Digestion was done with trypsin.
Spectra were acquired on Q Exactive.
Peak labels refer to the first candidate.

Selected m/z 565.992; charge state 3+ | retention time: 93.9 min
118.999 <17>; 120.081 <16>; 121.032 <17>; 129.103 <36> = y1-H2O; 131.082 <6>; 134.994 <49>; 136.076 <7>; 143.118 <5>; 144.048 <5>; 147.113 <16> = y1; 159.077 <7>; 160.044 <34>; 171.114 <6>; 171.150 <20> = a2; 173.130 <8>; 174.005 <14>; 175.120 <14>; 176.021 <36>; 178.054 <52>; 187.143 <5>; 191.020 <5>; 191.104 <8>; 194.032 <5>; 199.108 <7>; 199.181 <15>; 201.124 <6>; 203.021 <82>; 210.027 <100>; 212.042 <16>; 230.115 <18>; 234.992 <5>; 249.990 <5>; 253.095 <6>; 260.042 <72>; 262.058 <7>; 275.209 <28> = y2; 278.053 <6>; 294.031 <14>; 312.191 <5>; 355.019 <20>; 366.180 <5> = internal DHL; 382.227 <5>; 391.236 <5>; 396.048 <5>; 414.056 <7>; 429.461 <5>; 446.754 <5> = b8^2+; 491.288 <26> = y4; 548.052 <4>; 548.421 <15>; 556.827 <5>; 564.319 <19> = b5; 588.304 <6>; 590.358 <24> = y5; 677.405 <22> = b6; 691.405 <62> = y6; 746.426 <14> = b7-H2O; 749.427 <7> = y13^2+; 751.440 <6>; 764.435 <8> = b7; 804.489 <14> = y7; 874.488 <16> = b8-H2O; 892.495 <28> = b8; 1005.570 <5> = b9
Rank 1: VVDHLLSQITVTDKK (confidence 0.99)
Modified residues: none
Elemental formula: C75H130N20O24
Bonds covered: 10 of 14
Precursor neutral mass: 1694.954 Da
Stretches of unproven order: D3-L5, T12-D13